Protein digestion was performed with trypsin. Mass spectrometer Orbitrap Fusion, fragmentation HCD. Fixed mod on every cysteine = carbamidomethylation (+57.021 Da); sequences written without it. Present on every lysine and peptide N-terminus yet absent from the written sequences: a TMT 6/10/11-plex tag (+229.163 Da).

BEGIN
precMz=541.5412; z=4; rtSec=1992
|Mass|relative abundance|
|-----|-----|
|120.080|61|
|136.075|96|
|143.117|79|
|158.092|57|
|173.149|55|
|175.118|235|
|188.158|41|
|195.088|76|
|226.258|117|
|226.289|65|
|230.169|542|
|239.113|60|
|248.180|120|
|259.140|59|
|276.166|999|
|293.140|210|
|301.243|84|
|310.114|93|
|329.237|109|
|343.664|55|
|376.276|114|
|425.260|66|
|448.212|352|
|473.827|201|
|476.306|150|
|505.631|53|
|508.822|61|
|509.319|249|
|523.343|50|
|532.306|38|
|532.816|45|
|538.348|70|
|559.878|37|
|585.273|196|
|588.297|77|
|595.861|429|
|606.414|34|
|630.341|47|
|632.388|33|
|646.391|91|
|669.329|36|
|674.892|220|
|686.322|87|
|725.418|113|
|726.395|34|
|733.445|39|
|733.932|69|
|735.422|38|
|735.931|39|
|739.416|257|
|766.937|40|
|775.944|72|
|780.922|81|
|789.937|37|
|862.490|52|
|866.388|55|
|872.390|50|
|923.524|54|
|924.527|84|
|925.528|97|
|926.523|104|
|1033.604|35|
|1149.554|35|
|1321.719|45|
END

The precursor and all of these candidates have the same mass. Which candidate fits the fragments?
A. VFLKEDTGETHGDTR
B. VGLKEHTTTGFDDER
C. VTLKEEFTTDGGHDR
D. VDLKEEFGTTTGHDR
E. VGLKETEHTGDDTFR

Selected: A, VFLKEDTGETHGDTR.

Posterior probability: 0.99
Ion assignments: imm. F 120.080, y1-NH3 158.092, y1 175.118, int. HG 195.088, intact tag 230.169, int. TH 239.113, y2-NH3 259.140, y2 276.166, y5 2+ 293.140, a1 301.243, int. HGD 310.114, b1 329.237, y6 2+ 343.664, y4 448.212, b4 2+ 473.827, b2 476.306, b5 2+ 538.348, y5 585.273, b6 2+ 595.861, b7 2+ 646.391, b8 2+ 674.892, y6 686.322, b9 2+ 739.416, b10 2+ 789.937, y8 872.390